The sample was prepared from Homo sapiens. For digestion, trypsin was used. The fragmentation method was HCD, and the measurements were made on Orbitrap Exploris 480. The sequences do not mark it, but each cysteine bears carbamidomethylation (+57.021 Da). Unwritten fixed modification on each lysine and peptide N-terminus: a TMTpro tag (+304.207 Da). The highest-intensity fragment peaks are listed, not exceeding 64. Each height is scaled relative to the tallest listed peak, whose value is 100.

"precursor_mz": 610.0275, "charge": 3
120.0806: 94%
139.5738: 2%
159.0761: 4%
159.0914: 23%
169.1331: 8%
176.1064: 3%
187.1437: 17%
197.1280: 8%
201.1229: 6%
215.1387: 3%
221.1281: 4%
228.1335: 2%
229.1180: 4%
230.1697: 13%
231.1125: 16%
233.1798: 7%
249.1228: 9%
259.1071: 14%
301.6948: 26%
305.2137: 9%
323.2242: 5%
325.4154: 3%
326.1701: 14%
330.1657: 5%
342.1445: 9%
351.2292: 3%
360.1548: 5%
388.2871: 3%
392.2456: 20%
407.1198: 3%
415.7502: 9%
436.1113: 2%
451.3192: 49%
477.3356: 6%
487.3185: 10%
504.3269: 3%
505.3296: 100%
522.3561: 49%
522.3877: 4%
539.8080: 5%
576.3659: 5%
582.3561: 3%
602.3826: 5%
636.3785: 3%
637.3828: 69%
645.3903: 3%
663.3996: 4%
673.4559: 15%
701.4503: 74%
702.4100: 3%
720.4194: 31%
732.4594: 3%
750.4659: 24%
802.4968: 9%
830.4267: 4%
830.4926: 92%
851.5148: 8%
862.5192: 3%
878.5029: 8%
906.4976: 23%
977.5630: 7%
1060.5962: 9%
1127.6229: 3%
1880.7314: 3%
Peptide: SLPVEFTIDAK
Reliability: secure, 99%
Modifications: only the fixed ones
Chemical formula: C72[13C]14H140N14[15N]4O24
Mass error: -1.8 ppm
Bonds covered: 10 of 10
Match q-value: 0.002
Source protein: Filamin-A (FLNA, P21333)
Protein positions: 1563-1573
Species: Homo sapiens
Precursor neutral mass: 1827.061 Da
Specificity: one end was not made by the enzyme
Residues the ladder does not order: none
Peak assignments: {"Imm-F": 120.0806, "internal PV-28": 169.1331, "internal TI-28": 187.1437, "internal PV": 197.1280, "internal VE-28": 201.1229, "internal TI": 215.1387, "internal FT-28": 221.1281, "internal VE": 229.1180, "internal FT-18": 231.1125, "internal FT": 249.1228, "whole tag": 305.2137, "internal PVE": 326.1701, "internal TID": 330.1657, "b1": 392.2456, "y1": 451.3192, "a2": 477.3356, "b2-18": 487.3185, "b2": 505.3296, "y2": 522.3561, "b3": 602.3826, "y3": 637.3828, "a4": 673.4559, "b4": 701.4503, "y4-18": 732.4594, "y4": 750.4659, "a5": 802.4968, "b5": 830.4926, "y5": 851.5148, "b6": 977.5630, "b7-18": 1060.5962, "y7": 1127.6229}